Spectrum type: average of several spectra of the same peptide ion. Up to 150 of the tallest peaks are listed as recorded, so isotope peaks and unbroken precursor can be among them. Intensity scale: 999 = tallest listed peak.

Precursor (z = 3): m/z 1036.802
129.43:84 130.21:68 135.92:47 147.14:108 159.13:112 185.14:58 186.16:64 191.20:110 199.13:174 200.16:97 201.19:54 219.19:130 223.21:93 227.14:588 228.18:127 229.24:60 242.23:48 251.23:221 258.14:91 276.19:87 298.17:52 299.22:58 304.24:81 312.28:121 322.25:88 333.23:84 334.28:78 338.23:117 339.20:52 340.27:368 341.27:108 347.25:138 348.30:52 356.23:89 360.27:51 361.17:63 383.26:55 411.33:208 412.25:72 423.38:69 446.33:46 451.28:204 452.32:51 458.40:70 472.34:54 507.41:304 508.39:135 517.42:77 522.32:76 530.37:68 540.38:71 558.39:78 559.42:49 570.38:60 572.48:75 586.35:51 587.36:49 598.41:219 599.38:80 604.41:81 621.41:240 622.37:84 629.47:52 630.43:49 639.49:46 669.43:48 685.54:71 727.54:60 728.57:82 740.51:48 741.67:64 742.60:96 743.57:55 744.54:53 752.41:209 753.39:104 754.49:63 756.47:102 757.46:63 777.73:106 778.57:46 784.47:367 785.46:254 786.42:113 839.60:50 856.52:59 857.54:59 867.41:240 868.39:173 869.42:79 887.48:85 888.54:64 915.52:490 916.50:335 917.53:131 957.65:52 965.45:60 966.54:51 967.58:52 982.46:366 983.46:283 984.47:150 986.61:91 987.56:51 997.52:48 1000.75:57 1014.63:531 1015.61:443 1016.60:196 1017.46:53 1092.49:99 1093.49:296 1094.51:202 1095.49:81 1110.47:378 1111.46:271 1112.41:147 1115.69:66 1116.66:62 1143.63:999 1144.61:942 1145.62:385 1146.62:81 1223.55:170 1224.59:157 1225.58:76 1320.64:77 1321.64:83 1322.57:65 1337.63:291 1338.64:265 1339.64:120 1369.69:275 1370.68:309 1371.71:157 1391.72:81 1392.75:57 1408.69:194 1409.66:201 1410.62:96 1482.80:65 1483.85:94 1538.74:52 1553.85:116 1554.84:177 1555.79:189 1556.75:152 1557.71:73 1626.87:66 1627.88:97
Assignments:
m/z 147.14: y1
m/z 276.19: y2
m/z 347.25: y3
m/z 507.41: y4
m/z 621.41: y5
m/z 752.41: y6
m/z 867.41: y7
m/z 982.46: y8
m/z 1110.47: y9
m/z 1223.55: y10
m/z 1337.63: y11
m/z 669.43: y11(2+)
m/z 1408.69: y12
m/z 1555.79: y13
m/z 1626.87: y14
m/z 251.23: b2
m/z 322.25: b3
m/z 451.28: b4
m/z 598.41: b5
m/z 784.47: b6
m/z 915.52: b7
m/z 458.40: b7(2+)
m/z 1014.63: b8
m/z 1143.63: b9
m/z 572.48: b9(2+)
m/z 1369.69: b11
m/z 685.54: b11(2+)
m/z 1482.80: b12
m/z 1553.85: b13
m/z 777.73: b13(2+)
m/z 965.45: y8-NH3
m/z 1092.49: y9-H2O
m/z 1093.49: y9-NH3
m/z 1538.74: y13-NH3
m/z 304.24: b3-H2O
m/z 223.21: a2
m/z 570.38: a5
m/z 756.47: a6
m/z 887.48: a7
m/z 986.61: a8
m/z 159.13: Imm-W
m/z 452.32: b4 iso1
m/z 508.39: y4 iso1
m/z 599.38: b5 iso1
m/z 622.37: y5 iso1
m/z 753.39: y6 iso1
m/z 916.50: b7 iso1
m/z 1094.51: y9-NH3 iso1
m/z 1111.46: y9 iso1
m/z 1224.59: y10 iso1
m/z 1338.64: y11 iso1
m/z 1409.66: y12 iso1
m/z 1556.75: y13 iso1
Leading candidate: HLAEFWMVEPEIAFANLQDDMNC[Carbamidomethyl]AEK (99%)
Modifications: carbamidomethylation on C23
Order taken from the database: H1-L2, P10-E11

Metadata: Sample origin: Zea mays. Fragmentation used: HCD. MS2 resolution: low (0.5 m/z tolerance).